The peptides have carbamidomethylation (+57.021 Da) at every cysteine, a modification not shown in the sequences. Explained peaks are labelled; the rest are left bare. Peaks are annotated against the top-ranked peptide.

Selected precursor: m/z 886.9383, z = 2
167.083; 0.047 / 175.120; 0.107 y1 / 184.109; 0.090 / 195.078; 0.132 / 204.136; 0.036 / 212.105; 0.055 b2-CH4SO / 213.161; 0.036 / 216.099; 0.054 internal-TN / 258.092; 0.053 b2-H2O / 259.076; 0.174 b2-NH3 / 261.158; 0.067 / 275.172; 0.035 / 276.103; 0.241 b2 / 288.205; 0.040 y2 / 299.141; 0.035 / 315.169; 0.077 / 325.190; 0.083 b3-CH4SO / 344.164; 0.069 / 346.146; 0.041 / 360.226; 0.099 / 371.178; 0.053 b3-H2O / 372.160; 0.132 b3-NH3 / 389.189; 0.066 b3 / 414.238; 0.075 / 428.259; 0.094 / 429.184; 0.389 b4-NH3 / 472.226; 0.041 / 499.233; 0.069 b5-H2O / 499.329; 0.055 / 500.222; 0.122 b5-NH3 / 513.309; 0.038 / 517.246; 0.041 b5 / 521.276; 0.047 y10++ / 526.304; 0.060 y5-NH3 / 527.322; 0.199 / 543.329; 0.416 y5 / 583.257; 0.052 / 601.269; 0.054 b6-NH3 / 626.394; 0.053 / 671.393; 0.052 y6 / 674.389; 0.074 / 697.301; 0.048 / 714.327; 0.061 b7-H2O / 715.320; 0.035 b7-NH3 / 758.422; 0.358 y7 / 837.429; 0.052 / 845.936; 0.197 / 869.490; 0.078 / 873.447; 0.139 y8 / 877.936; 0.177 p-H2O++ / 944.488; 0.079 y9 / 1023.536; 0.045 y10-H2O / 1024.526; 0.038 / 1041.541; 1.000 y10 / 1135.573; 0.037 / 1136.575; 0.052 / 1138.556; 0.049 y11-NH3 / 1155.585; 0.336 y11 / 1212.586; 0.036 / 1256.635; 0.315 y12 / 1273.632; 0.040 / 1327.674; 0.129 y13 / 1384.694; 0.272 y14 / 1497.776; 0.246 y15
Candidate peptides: {"QM[Oxidation]LGATNPADSQPGTIR": "high"}
Modifications: oxidation on M2 | Chemical formula: C72H121N23O27S | Error: +5.5 ppm | Cleavages seen: 13 of 16 | Taxon: Bombyx mori

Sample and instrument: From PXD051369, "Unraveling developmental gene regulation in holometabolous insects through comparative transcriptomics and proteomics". The specimen is from Bombyx mori. Conditions of this sample: material: whole animal; time: egg, freshly laid (white); stage: egg. Proteolysis: trypsin. Fragmentation was carried out by HCD, with Orbitrap Exploris 480 as the instrument.